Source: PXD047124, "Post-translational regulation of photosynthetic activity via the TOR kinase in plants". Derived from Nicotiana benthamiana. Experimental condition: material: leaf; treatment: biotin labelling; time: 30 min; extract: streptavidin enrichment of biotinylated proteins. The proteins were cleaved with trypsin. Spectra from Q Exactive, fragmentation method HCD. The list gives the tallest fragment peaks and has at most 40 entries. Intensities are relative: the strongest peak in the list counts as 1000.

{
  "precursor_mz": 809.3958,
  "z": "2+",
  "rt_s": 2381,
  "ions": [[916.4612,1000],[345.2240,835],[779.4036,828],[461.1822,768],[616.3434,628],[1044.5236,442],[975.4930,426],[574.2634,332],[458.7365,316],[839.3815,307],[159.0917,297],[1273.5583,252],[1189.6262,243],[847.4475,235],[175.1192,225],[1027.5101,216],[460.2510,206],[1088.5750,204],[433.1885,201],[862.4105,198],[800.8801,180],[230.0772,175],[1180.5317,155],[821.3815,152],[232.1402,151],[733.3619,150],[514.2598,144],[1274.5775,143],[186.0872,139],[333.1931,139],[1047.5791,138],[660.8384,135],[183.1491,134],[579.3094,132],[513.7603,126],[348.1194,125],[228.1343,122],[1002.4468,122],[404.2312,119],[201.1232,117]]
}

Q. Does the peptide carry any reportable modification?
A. Yes, the peptide bears cyclisation to pyroglutamate on the N-terminus.

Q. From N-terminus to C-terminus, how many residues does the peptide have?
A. It has 13 residues.

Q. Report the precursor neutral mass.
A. A neutral mass of 1616.777 Da follows from (m/z − 1.00728) × 2.

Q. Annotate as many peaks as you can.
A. 175.12 -> y1 +R, 232.14 -> y2 +G, 345.22 -> y3 +I, 460.25 -> y4 +D, 616.34 -> y6 +GV, 779.40 -> y7 +Y, 916.46 -> y8 +H, 458.74 -> y8++, 1044.52 -> y9 +Q, 579.31 -> y10++ +L, 660.84 -> y11++ +Y, 461.18 -> b3 +(-17.03)-QWY, 574.26 -> b4 +L, 839.38 -> b6 +QH, 1002.45 -> b7 +Y, 1273.56 -> b10 +GVD, 513.76 -> y9-H2O++, 821.38 -> b6-H2O, 433.19 -> a3, 800.88 -> precursor-NH3++, 159.09 -> immonium W, 514.26 -> y9-H2O++ isotope

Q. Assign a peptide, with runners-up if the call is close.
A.
1. (-17.03)-QWYLQHYGVDIGR 99%

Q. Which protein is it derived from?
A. 40S ribosomal protein S8 (LOC104222216, A0A1U7WAN5, Nicotiana sylvestris), residues 112 to 124 (not unique: other genes encoding it, 9).

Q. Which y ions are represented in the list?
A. y1, y2, y3, y4, y6, y7, y8, y9, y10 and y11.

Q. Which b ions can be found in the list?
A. b3, b4, b6, b7 and b10.

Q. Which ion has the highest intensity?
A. The peak at m/z 916.4612 comes from y8, that is, the last 8 residues (HYGVDIGR), charge 1+.